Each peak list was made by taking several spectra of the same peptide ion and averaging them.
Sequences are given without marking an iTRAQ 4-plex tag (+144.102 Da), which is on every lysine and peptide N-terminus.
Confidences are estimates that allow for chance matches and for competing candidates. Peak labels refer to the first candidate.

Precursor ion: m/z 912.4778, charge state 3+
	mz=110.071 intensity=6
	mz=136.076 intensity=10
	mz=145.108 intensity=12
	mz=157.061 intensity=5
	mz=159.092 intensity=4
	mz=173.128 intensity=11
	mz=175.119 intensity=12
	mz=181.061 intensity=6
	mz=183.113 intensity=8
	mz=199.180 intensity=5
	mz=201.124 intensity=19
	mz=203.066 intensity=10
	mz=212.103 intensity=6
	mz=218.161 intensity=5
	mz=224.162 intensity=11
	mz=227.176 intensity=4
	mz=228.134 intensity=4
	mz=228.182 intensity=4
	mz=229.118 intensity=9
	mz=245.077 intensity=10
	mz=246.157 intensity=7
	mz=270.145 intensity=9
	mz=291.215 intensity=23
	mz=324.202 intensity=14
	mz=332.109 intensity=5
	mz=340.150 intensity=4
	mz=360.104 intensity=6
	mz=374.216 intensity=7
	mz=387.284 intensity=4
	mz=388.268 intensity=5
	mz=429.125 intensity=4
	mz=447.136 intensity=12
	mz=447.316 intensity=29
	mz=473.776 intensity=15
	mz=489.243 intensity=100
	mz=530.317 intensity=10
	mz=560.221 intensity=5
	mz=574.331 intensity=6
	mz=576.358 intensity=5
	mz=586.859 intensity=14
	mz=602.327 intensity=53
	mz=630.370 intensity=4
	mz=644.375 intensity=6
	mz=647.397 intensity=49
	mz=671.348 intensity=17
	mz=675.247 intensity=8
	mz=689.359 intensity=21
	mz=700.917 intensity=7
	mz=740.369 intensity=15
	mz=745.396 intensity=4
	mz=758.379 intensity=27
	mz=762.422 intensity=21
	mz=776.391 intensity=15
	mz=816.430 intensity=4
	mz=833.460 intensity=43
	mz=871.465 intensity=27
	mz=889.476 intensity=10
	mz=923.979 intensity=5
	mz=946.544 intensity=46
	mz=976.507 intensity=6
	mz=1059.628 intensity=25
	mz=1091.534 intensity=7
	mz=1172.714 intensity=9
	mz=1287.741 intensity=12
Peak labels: 175.119 [y1], 447.316 [y2], 224.162 [y2(2+)], 576.358 [y3], 647.397 [y4], 324.202 [y4(2+)], 762.422 [y5], 833.460 [y6], 946.544 [y7], 473.776 [y7(2+)], 1059.628 [y8], 530.317 [y8(2+)], 1172.714 [y9], 586.859 [y9(2+)], 1287.741 [y10], 644.375 [y10(2+)], 700.917 [y11(2+)], 923.979 [y15(2+)], 246.157 [b1], 374.216 [b2], 489.243 [b3], 602.327 [b4], 689.359 [b5], 776.391 [b6], 889.476 [b7], 976.507 [b8], 1091.534 [b9], 630.370 [y4-17], 745.396 [y5-17], 816.430 [y6-17], 671.348 [b5-18], 758.379 [b6-18], 871.465 [b7-18], 218.161 [a1], 574.331 [a4], 173.128 [int(IS-28)], 183.113 [int(IS-18)], 199.180 [int(II-28)], 201.124 [int(IS)], 203.066 [int(SD)], 227.176 [int(II)], 229.118 [int(DI)], 245.077 [int(DE)], 332.109 [int(SDE)], 360.104 [int(DED)], 447.136 [int(SDED)], 145.108 [cleaved tag]
ID: TQDISSISDEDIDIILADAEKR (prob. 99%)
Modified residues: only the fixed ones | Calculated mass: 2734.4116 Da | Share of listed intensity explained: 86%

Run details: The biological material was derived from Plasmodium falciparum. Precursors were fragmented using HCD.